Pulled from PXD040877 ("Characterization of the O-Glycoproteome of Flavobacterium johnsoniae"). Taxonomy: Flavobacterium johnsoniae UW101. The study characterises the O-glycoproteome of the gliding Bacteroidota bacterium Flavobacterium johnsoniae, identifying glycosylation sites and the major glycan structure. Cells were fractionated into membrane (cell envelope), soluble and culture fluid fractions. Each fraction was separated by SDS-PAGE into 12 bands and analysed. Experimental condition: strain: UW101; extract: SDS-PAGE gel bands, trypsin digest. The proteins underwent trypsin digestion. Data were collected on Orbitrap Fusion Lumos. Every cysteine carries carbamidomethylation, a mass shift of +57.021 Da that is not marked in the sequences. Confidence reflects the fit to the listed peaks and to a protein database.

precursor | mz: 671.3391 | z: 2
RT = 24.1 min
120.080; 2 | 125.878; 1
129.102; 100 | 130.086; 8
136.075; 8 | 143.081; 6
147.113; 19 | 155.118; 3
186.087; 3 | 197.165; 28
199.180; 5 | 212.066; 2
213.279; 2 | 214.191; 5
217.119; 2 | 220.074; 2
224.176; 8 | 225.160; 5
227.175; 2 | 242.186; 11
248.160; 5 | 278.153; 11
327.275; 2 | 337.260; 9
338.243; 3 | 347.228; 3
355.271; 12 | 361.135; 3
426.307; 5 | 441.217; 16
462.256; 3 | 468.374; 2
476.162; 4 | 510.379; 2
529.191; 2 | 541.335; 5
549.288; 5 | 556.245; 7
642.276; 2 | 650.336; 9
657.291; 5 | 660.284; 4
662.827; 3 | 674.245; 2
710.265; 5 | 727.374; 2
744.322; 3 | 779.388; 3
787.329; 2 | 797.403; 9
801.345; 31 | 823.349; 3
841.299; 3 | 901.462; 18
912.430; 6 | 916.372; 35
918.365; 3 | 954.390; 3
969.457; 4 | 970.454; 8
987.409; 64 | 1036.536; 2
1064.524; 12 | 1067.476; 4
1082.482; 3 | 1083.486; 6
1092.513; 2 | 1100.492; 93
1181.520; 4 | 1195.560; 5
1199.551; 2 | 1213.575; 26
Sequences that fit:
  KIIADGSTDYMK (prob. 0.99)
Mods: none; Monoisotopic mass: 1340.6646 Da; Explained intensity: 77%; Neutral mass: 1340.664 Da; Residues the ladder does not order: none
Peak annotations: {"y1-H2O": 129.102, "y1-NH3": 130.086, "immonium Y": 136.075, "y1": 147.113, "int II-CO": 199.180, "a2": 214.191, "b2-H2O": 224.176, "b2-NH3": 225.160, "int II": 227.175, "b2": 242.186, "y2": 278.153, "a3": 327.275, "b3-H2O": 337.260, "b3-NH3": 338.243, "b3": 355.271, "int DGST": 361.135, "b4": 426.307, "y3": 441.217, "b5": 541.335, "y4": 556.245, "y5": 657.291, "precursor-NH3++": 662.827, "y6": 744.322, "y7": 801.345, "b9": 901.462, "y8": 916.372, "y9": 987.409, "a10": 1036.536, "b10": 1064.524, "y10-H2O": 1082.482, "y10": 1100.492, "b11": 1195.560, "y11": 1213.575}